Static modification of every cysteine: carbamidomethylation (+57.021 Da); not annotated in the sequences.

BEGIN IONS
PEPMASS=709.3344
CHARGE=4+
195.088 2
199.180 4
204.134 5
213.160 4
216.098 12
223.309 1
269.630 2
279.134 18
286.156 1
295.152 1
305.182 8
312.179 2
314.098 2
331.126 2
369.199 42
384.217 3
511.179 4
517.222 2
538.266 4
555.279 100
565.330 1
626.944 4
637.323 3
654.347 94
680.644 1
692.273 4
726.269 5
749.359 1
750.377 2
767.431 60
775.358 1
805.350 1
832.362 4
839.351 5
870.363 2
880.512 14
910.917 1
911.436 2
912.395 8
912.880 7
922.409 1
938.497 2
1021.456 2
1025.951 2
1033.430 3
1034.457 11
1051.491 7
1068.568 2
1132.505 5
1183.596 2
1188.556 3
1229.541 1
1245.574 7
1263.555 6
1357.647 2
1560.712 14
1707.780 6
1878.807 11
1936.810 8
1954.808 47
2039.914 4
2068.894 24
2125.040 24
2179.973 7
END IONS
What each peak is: y2 (312.179), y3 (369.199), y4 (555.279), y5 (654.347), y6 (767.431), y6^2 (384.217), y7 (880.512), y9 (1068.568), y10 (1183.596), b2 (216.098), b3 (331.126), b6 (726.269), b7 (839.351), b9 (1033.430), b9^2 (517.222), b10 (1132.505), b11 (1263.555), b16^2 (912.395), b17 (1954.808), b18^2 (1034.457), y2-NH3 (295.152), y4-NH3^2 (269.630), y5-NH3 (637.323), b3-NH3 (314.098), b17-H2O (1936.810), b18-NH3^2 (1025.951), int. GH (195.088), int. IV (213.160), int. VW (286.156), int. DEEH (511.179)
Sequence: SQDEEHIGHVMKEMDGMIIVWGHR [very strong, 99%]
Calculated monoisotopic mass: 2833.3098 Da
Error: -0.5 ppm
Intensity explained: 71%
From protein: Uncharacterized protein (NVIE_010650, A0A060HNZ6)
Protein positions: 109-132
Species: Nitrososphaera viennensis

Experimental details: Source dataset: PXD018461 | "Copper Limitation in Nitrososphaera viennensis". Sample source (organism): Nitrososphaera viennensis EN76. Sample conditions: strain: EN76; material: cells; treatment: copper limitation (TETA chelator); time: 13 days; extract: TRIzol protein extract. Digestion: trypsin. Mass spectrometer used: Q Exactive Plus. Charge deconvolution was applied to those fragments whose charge was readable.